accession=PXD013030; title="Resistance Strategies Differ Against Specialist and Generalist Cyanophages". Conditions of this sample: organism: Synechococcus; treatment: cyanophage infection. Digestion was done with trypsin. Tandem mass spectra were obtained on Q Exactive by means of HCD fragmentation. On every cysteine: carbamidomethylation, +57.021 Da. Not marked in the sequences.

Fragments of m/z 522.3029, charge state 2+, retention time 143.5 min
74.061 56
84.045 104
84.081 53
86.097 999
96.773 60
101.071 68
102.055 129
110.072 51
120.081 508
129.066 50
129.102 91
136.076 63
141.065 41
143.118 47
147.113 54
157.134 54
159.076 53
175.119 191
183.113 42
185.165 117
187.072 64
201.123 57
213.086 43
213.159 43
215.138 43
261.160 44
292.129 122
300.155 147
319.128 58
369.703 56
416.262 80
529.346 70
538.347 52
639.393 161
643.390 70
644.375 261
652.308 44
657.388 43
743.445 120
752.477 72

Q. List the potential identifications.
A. SGFLTLIHR
Estimated probability: 0.98
Alternatives: none found

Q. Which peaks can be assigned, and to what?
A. 175.12 y1 | 538.35 y4 | 639.39 y5 | 752.48 y6 | 292.13 b3 | 261.16 y4-NH3++ | 215.14 internal LT | 74.06 imm(T) | 86.10 imm(L/I) | 110.07 imm(H) | 120.08 imm(F)

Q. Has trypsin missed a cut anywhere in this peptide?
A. No missed sites.

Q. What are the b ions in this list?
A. b3.

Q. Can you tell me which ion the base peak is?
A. The ion observed at m/z 86.097 is imm(L/I). It represents the immonium ion of leucine or isoleucine.